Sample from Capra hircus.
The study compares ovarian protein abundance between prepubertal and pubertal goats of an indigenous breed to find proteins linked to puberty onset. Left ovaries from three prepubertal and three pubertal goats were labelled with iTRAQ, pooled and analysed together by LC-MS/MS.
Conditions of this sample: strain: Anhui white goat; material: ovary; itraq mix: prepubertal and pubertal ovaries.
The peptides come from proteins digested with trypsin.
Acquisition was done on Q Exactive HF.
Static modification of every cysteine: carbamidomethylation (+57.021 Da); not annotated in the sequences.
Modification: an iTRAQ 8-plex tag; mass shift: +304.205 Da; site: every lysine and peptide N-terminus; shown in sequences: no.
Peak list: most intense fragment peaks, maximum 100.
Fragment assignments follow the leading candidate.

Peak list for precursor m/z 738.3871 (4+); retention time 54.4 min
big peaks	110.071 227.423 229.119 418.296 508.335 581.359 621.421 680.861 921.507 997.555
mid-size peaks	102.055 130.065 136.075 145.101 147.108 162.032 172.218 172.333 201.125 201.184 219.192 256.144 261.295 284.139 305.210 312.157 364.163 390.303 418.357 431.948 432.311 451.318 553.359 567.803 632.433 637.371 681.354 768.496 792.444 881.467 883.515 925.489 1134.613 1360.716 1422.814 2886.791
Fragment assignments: nothing assigned
Suggested sequence: unassigned
Observed mass: 2949.519 Da